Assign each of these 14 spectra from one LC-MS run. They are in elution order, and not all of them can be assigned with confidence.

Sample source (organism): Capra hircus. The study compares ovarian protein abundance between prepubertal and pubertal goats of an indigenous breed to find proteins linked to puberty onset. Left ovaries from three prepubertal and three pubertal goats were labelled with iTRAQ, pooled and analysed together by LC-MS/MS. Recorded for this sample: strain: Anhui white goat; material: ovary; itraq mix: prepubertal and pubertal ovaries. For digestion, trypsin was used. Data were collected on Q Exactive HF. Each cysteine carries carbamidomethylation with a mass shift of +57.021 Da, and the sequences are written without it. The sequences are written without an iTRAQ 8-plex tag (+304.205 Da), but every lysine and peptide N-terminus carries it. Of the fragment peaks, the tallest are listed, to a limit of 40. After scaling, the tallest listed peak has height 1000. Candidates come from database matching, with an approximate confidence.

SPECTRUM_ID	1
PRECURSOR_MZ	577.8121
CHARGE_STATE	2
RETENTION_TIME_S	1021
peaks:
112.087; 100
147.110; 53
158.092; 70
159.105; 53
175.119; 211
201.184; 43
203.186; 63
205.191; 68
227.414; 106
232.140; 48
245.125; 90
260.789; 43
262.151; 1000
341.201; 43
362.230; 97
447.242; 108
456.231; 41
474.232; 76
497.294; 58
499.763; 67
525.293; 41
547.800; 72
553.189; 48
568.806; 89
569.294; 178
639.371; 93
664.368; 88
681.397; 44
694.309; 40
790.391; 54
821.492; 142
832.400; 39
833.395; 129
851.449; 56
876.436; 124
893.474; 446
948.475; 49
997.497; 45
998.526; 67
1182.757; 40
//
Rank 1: GYRPDSR
Certainty: 60%
Runners-up: anything else (confidence 40%)
Observed mass: 1153.610 Da
Explained peaks:
112.087 immonium R-NH3
158.092 y1-NH3
175.119 y1
245.125 y2-NH3
262.151 y2
362.230 b1
447.242 b5^2
474.232 y4
497.294 a2
525.293 b2
568.806 parent-H2O^2
569.294 parent-NH3^2
664.368 b3-NH3
681.397 b3
876.436 b5-NH3
893.474 b5

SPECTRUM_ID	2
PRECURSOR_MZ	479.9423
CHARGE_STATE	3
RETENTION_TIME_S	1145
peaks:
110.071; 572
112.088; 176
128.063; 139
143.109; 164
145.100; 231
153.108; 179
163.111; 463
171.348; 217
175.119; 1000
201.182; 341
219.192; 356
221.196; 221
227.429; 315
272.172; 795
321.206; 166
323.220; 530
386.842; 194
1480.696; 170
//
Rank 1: no peptide assigned
Observed mass: 1436.805 Da

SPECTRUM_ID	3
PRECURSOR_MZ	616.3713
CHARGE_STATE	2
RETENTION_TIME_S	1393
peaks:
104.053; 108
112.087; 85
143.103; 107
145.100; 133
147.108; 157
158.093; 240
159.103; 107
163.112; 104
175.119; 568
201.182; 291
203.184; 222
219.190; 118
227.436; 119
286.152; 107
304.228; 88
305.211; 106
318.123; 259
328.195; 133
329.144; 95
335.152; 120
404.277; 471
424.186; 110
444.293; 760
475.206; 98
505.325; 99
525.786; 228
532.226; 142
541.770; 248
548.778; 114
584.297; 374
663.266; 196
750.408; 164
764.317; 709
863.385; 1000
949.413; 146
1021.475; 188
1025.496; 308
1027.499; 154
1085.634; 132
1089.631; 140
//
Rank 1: no peptide assigned
Observed mass: 1230.728 Da

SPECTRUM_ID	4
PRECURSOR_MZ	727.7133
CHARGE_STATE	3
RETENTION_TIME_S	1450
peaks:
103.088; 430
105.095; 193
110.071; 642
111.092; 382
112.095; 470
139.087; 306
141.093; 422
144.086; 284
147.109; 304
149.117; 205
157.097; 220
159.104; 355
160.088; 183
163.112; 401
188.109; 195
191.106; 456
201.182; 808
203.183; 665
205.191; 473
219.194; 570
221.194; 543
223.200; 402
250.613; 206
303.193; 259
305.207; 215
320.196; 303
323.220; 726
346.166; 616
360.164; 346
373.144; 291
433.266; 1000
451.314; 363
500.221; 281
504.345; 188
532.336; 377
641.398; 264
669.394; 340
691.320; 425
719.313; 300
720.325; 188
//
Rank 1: no confident match
Observed mass: 2180.118 Da

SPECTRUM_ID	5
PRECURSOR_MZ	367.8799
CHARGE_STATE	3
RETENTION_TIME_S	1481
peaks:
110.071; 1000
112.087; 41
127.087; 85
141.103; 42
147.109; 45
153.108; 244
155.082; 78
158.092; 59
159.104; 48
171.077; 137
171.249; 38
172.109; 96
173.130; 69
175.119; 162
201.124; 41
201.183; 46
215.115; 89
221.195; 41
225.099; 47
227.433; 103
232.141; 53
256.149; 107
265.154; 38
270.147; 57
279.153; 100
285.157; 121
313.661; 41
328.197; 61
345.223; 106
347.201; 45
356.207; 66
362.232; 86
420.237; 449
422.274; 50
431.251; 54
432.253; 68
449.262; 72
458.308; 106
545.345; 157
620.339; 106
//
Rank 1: DHSLLGR
Certainty: 45%
Runners-up: DHSLIGR (confidence 45%)
These differ only by I and L, which have the same mass.
Observed mass: 1100.618 Da
Explained peaks, assuming the first:
110.071 immonium H
112.087 immonium R-NH3
158.092 y1-NH3
173.130 internal SL-CO
175.119 y1
201.124 internal SL
215.115 y2-NH3
225.099 internal HS
232.141 y2
270.147 b2-H2O^2
279.153 b2^2
313.661 b3-H2O^2
328.197 y3-NH3
345.223 y3
420.237 b1
458.308 y4
545.345 y5

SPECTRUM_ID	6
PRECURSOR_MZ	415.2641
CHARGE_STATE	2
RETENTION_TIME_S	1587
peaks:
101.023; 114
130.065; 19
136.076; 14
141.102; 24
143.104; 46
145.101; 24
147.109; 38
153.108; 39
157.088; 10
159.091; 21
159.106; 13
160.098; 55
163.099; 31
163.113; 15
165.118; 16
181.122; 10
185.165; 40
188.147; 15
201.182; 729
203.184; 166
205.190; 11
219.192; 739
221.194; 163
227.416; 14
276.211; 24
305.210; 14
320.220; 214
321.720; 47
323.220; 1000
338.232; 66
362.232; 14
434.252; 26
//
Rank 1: unknown
Observed mass: 828.514 Da

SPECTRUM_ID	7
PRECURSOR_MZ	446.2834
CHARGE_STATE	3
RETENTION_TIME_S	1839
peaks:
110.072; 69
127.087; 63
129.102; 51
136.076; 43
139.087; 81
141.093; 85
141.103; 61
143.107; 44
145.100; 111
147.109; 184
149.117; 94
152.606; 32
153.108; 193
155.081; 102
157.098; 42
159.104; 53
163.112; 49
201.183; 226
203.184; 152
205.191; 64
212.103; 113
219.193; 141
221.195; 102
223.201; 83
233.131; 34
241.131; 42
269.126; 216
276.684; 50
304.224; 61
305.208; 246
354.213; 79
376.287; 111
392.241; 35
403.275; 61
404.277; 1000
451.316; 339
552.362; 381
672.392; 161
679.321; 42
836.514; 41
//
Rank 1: VPGGGITK
Certainty: 80%
Runners-up: anything else (confidence 20%)
Observed mass: 1335.828 Da
Explained peaks:
127.087 internal PG-CO
155.081 internal PG
212.103 internal PGG
276.684 y2^2
305.208 cleaved tag
376.287 a1
404.277 b1
451.316 y1
552.362 y2
672.392 b5
836.514 y6

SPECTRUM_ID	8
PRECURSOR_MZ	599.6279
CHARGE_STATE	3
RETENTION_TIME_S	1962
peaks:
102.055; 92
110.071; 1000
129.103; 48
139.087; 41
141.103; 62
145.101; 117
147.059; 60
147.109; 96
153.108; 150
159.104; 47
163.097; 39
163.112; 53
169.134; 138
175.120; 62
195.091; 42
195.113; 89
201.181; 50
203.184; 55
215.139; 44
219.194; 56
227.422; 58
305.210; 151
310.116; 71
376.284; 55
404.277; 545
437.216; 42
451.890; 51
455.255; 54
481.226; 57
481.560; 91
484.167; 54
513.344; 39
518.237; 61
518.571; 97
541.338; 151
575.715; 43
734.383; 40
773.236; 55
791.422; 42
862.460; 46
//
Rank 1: no confident match
Observed mass: 1795.862 Da

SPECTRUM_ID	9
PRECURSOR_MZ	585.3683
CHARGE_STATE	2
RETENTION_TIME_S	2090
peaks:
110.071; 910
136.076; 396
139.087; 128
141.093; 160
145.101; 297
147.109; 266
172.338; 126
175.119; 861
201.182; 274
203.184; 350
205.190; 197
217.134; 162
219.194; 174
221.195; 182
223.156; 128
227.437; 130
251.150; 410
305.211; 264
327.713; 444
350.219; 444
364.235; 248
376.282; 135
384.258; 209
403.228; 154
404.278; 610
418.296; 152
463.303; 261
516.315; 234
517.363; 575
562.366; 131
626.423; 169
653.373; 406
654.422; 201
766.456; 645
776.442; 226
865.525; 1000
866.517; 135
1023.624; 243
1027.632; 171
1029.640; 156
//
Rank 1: VIHLVER
Certainty: 70%
Runners-up: anything else (confidence 30%)
Observed mass: 1168.722 Da
Explained peaks:
110.071 immonium H
175.119 y1
223.156 internal IH-CO
251.150 internal IH
305.211 cleaved tag
350.219 internal HLV
364.235 internal IHL
376.282 a1
384.258 b4^2
403.228 y3
404.278 b1
463.303 internal IHLV
516.315 y4
517.363 b2
626.423 a3
653.373 y5
654.422 b3
766.456 y6

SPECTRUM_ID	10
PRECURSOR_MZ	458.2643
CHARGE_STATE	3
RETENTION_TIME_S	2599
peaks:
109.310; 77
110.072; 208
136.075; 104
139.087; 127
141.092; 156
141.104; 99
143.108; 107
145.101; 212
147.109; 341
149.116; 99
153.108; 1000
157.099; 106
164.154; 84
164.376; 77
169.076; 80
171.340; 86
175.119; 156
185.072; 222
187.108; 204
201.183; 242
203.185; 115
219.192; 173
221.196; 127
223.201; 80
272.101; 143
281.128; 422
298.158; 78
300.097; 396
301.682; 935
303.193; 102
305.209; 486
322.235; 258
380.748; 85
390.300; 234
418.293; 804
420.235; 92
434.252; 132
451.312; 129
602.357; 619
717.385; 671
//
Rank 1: unidentified
Observed mass: 1371.771 Da

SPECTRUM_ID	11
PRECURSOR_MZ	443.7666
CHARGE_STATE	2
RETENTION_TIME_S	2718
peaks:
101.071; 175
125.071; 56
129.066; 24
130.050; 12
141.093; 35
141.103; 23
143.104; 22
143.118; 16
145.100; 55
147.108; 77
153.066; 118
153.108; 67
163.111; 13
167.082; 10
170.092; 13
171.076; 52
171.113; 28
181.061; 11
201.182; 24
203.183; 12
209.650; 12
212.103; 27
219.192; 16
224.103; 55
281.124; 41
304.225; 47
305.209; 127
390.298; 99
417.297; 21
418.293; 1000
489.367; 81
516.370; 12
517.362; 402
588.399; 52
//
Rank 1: unassigned
Observed mass: 885.519 Da

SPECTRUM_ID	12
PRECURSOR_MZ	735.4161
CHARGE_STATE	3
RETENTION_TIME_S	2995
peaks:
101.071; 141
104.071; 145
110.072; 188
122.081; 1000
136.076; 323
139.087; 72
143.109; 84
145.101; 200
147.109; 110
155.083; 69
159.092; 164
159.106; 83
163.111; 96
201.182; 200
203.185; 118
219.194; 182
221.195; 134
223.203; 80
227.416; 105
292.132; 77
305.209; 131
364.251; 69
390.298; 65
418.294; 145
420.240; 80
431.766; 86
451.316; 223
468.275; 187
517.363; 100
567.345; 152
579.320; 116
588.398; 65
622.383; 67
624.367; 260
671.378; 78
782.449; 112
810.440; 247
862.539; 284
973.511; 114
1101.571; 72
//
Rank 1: no peptide assigned
Observed mass: 2203.226 Da

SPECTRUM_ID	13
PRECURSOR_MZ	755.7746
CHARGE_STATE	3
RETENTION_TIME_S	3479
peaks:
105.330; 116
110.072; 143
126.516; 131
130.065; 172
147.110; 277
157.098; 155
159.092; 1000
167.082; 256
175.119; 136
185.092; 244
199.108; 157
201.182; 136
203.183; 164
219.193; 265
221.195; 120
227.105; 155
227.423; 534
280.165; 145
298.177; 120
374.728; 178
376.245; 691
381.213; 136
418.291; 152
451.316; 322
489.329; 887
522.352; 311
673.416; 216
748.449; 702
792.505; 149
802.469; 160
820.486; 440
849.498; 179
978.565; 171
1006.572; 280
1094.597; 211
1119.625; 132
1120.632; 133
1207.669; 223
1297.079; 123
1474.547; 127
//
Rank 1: ALPSFWIPSLTPEAK
Certainty: 98%
Runners-up: none found
PTMs: only the fixed ones
Chemical formula: C94[13C]14H169N23[15N]2O27
Theoretical neutral mass: 2264.3030 Da
Precursor error: -0.5 ppm
Observed mass: 2264.302 Da
Explained peaks:
157.098 internal PS-CO
159.092 immonium W
167.082 internal PS-H2O
185.092 internal PS
199.108 internal TP
280.165 internal LPS-H2O
298.177 internal LPS
374.728 y4^2
376.245 b1
451.316 y1
489.329 b2
522.352 y2
673.416 b4
748.449 y4
802.469 b5-H2O
820.486 b5
849.498 y5
978.565 a6
1006.572 b6

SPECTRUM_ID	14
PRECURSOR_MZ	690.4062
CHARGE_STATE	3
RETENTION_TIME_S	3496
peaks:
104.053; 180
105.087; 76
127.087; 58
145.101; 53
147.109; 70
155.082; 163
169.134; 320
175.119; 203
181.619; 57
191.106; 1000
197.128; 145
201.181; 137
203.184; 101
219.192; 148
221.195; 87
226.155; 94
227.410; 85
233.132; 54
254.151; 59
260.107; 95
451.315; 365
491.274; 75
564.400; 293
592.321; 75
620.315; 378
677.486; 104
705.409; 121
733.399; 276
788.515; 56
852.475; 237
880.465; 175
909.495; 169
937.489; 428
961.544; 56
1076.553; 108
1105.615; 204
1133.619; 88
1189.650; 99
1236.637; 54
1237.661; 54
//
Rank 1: none found
Observed mass: 2068.197 Da